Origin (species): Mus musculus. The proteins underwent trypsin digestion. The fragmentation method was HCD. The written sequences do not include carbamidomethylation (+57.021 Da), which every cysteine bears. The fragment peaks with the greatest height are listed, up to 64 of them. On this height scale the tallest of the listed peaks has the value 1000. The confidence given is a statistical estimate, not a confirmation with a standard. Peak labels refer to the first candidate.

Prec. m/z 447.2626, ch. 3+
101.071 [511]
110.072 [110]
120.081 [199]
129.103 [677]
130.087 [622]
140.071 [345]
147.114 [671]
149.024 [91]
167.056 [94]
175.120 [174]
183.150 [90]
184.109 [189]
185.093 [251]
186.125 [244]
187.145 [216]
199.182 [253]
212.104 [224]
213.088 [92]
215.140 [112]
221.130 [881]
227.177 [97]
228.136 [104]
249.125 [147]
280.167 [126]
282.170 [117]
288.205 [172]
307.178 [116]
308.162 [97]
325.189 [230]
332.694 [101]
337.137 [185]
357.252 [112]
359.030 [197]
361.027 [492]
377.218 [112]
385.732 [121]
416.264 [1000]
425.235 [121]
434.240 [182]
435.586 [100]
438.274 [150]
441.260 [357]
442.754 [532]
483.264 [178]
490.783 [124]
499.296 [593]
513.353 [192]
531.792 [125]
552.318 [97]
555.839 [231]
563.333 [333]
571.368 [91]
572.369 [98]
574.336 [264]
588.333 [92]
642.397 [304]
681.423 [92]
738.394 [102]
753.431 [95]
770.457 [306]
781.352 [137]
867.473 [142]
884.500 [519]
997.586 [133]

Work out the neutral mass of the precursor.
1338.766 Da, the result of (m/z minus 1.00728) times 3.

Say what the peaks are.
a1: 101.071
y1-H2O: 129.103
y1-NH3: 130.087
y1: 147.114
internal-TL-CO: 187.145
internal-LL-CO: 199.182
b2-H2O: 212.104
b2-NH3: 213.088
internal-TL: 215.140
internal-LL: 227.177
internal-LN: 228.136
b3-H2O: 325.189
y3: 357.252
y6-NH3^2+: 377.218
y6^2+: 385.732
y7-NH3^2+: 434.240
b4-H2O: 438.274
prec-H2O^3+: 441.260
y7^2+: 442.754
b8-H2O^2+: 483.264
y8-NH3^2+: 490.783
y8^2+: 499.296
y4: 513.353
b9-H2O^2+: 531.792
b5-H2O: 552.318
y9^2+: 555.839
b10-H2O^2+: 588.333
y5: 642.397
y6-NH3: 753.431
y6: 770.457
y7-NH3: 867.473
y7: 884.500
y8: 997.586

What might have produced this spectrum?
{"QTLLNQERPIK": "secure"}

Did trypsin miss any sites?
No missed sites.

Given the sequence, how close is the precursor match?
Theoretical m/z 447.2613; mass error +3.0 ppm.